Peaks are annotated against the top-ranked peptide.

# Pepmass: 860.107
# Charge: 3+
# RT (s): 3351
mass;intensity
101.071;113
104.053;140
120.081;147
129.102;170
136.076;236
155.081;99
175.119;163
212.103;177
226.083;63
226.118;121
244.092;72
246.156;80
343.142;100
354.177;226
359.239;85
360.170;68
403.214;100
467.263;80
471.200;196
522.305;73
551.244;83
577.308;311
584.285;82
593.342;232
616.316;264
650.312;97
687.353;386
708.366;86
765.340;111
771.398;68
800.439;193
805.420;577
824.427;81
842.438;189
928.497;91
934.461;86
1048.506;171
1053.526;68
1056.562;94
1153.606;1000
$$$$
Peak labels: y1 +R at 175.119, y6 at 616.316, y7 +A at 687.353, y8 +I at 800.439, y9 +Q at 928.497, y11 +GA at 1056.562, y12 +P at 1153.606, y12^2+ at 577.308, b8 at 771.398, b9 +A at 842.438, b11 +PN at 1053.526, b9-H2O at 824.427, PG internal at 155.081, PN internal at 212.103, PGA internal at 226.118, PNM internal at 343.142, AAPN internal at 354.177, PGAQI internal at 467.263, PNMQ internal at 471.200, PNMQI internal at 584.285, Q immonium at 101.071, M immonium at 104.053
Suggested sequence: AITGQQTAAPNMQIPGAQIAGGAQQR
How sure: probable
Mods: none
Calculated mass: 2577.3082 Da
Explained intensity: 63%
Bond coverage: 10 of 25
Taxon: Drosophila melanogaster
Order not fixed by the main ion series: A1-A8, P10-N11, M12-I14, G16-A17, G21-Q25

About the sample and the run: Species: Drosophila melanogaster. Cleaved with trypsin. Peptides were fragmented with HCD and the spectra were recorded on Q Exactive.